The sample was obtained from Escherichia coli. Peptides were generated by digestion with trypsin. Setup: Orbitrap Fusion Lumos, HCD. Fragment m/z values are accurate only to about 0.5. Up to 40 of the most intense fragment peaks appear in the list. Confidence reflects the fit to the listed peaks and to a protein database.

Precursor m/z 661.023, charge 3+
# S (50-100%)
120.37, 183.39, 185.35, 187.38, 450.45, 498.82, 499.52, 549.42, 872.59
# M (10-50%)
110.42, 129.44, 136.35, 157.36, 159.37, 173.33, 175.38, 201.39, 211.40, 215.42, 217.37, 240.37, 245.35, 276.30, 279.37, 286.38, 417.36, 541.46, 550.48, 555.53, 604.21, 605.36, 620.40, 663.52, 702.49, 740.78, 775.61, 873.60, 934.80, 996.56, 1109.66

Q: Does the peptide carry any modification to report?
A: Negative.

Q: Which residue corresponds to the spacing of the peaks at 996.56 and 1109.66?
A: Gap 113.10: leucine or isoleucine (L/I), residue mass 113.08.

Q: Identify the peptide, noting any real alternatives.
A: LAEFHHFNLPLLVGMSR
Match confidence: 99%

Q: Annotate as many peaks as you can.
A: 872.59 y8, 549.42 y5, 120.37 imm F, 450.45 y4, 498.82 b8++, 185.35 b2, 873.60 y8 13C, 604.21 b10++, 555.53 b9++, 775.61 y7, 157.36 a2 or y1-H2O, 175.38 y1, 996.56 b8, 286.38 a3, 934.80 y16++, 110.42 imm H, 541.46 y10-H2O++, 1109.66 b9

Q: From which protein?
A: Dihydropteroate synthase (folP, P0AC13), residues 204 to 220.

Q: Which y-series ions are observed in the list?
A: y1, y4, y5, y7, y8 and y16.